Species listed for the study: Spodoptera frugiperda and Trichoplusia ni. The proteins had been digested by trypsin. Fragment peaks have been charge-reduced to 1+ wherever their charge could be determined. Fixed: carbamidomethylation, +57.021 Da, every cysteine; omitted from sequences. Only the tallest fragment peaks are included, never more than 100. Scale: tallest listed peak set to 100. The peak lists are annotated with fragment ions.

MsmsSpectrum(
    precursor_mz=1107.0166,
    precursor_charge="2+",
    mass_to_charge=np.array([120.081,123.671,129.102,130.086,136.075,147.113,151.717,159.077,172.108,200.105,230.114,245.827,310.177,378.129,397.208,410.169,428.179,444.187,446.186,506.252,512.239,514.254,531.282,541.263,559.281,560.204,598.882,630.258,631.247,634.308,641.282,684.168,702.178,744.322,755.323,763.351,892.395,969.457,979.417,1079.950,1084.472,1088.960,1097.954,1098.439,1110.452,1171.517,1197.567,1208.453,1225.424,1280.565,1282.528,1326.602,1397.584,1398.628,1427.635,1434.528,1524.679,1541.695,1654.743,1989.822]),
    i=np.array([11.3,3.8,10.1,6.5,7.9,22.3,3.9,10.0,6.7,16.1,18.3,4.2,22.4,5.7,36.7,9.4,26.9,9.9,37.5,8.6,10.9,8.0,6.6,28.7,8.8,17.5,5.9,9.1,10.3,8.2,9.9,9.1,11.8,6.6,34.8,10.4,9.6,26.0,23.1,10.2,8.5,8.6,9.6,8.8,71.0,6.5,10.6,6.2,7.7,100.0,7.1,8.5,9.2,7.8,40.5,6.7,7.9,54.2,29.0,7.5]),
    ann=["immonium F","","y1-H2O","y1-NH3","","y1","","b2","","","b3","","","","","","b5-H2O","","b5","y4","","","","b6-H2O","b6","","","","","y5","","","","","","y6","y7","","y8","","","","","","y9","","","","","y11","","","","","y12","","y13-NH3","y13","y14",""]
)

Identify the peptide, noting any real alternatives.
SAATDILNFGIMSEEQEETK [99%]

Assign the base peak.
mz=1280.565; ion=y11; description=the last 11 residues (GIMSEEQEETK), charge 1+

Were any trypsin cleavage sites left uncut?
Zero missed sites.

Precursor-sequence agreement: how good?
The m/z calculates to 1107.0175, so the error is -0.9 ppm.